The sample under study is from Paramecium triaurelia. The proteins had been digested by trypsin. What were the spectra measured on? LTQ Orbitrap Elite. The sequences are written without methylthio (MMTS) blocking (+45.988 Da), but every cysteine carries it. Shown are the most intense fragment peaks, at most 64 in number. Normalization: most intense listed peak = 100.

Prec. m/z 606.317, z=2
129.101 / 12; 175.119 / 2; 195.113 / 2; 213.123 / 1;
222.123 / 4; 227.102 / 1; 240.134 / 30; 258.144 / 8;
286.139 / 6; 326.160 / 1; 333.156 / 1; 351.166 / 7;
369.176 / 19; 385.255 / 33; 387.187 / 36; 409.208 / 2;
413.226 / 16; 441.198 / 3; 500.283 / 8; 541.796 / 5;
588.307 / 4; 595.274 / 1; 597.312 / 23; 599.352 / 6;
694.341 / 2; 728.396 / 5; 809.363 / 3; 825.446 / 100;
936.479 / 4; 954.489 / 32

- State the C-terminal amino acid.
  R, arginine.

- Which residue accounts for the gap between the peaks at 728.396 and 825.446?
  Gap: 97.050 | Match: proline (P) | Residue mass: 97.053

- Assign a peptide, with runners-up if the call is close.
  EKEPEVDPLR
Conf.: almost certain
Alternatives: none close

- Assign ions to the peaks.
  825.446: y_7, 387.187: b_3, 385.255: y_3, 954.489: y_8, 240.134: b_2-H2O, 597.312: parent-H2O^2, 369.176: b_3-H2O, 413.226: y_7^2, 258.144: b_2, 500.283: y_4, 599.352: y_5, 541.796: y_9^2, 728.396: y_6, 936.479: y_8-H2O, 809.363: b_7-H2O, 441.198: int PEVD, 175.119: y_1, 694.341: b_6-H2O, 227.102: int EP, 595.274: b_5-H2O

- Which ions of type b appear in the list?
  b2 and b3.

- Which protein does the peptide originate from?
  Uncharacterized protein (POCTA_138.1.T0090058, A0A8S1SCR8, Paramecium octaurelia), residues 5380 to 5389; it is shared, with other genes numbering 1.

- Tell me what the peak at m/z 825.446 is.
  m/z 825.446 is identified as y_7, representing the last 7 residues (PEVDPLR), charge 1+.